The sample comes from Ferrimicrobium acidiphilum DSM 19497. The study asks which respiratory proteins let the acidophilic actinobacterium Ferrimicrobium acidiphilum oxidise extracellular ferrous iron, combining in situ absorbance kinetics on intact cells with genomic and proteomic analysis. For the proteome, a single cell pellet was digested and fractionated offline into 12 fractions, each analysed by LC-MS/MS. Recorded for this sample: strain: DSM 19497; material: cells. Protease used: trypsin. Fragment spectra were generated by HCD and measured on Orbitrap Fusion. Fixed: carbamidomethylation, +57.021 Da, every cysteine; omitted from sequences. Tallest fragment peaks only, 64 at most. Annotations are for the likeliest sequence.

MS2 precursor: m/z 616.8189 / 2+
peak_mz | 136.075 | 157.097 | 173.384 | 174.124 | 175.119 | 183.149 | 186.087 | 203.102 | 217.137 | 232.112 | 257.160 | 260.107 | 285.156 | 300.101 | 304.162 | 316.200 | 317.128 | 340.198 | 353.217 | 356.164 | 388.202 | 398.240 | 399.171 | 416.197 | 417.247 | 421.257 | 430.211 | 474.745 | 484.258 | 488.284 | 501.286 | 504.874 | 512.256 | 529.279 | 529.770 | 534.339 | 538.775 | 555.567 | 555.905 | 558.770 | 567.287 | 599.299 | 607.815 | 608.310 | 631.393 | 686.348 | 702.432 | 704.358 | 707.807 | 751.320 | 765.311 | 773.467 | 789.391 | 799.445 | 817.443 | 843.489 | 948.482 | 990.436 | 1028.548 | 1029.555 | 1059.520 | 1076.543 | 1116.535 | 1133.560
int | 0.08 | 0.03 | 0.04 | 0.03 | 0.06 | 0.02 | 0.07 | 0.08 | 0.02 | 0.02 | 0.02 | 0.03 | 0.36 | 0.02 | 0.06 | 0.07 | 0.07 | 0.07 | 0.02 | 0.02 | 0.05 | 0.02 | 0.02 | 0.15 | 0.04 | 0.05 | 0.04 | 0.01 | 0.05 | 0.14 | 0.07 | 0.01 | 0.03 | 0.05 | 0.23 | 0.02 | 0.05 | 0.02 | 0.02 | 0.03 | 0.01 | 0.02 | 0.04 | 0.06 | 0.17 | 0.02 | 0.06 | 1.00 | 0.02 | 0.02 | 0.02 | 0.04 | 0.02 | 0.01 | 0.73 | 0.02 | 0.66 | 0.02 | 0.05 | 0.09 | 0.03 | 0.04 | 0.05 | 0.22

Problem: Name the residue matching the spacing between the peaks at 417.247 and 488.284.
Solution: Observed 71.037, residue mass 71.037, matched to alanine (A).

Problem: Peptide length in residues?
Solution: The peptide is 11 residues long.

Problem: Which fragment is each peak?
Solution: 157.097 b2, 175.119 y1, 186.087 internal GQ, 232.112 internal QM-CO, 257.160 a3, 260.107 internal QM, 285.156 b3, 304.162 y2, 317.128 internal GQM, 388.202 a4, 399.171 b4-NH3, 416.197 b4, 417.247 y3, 430.211 internal GQMI, 474.745 y8 2+, 488.284 y4, 501.286 a5, 512.256 b5-NH3, 529.279 b5, 529.770 y9-H2O 2+, 538.775 y9 2+, 558.770 y10-NH3 2+, 567.287 y10 2+, 607.815 parent-H2O 2+, 608.310 parent-NH3 2+, 686.348 y6-H2O, 704.358 y6, 817.443 y7, 948.482 y8, 1059.520 y9-NH3, 1076.543 y9, 1116.535 y10-NH3, 1133.560 y10

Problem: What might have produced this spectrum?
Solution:
1) VGQMISEAIER	very high

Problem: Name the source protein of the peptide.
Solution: Chaperonin GroEL (groL2, A0A0D8FWT3), residues 156 to 166.

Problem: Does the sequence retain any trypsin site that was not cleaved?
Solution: No missed cleavages.

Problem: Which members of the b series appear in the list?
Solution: b2, b3, b4 and b5.

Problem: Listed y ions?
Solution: y1, y2, y3, y4, y6, y7, y8, y9 and y10.